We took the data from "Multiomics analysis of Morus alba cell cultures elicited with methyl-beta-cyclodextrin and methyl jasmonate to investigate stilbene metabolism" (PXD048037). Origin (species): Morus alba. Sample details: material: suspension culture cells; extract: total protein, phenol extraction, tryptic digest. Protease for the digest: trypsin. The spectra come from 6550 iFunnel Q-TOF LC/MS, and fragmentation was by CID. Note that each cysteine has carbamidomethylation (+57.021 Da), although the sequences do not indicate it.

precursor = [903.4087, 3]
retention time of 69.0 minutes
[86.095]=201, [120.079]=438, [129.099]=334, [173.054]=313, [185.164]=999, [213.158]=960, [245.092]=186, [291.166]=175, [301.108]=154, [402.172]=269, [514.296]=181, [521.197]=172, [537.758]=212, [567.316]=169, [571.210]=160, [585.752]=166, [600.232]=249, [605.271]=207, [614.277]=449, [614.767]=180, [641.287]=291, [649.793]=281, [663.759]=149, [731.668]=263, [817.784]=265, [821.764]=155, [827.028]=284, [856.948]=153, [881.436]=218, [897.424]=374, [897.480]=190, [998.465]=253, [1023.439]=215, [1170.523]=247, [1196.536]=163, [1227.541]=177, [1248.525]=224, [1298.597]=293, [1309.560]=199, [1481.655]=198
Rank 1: VIPGFMCQGGDFTAGN(+0.98)GTGGESIYGSK
How sure: 0.85
Next best: nothing close
Modified residues: deamidation on N16
Calculated mass: 2707.1894 Da
Precursor mass error: +5.5 ppm
Intensity explained: 64%
Backbone bonds with an ion: 10 of 26
Protein: Peptidyl-prolyl cis-trans isomerase (L484_024957, W9QSX5)
Position in protein: 64-90
Stretches of unproven order: V1-I2, P3-F5, M6-F12, N16-G17, G19-S22, I23-Y24, G25-K27
Explained peaks: {"y3": 291.166, "y5": 567.316, "y9": 897.424, "y10": 998.465, "y12": 1170.523, "y13": 1227.541, "y13(2+)": 614.277, "y14": 1298.597, "y14(2+)": 649.793, "y25(2+)": 1248.525, "b2": 213.158, "b5": 514.296, "b12": 1309.560, "b14": 1481.655, "y13-H2O(2+)": 605.271, "y14-NH3(2+)": 641.287, "y21-H2O(2+)": 1023.439, "a2": 185.164, "internal-GD": 173.054, "immonium L/I": 86.095, "immonium F": 120.079}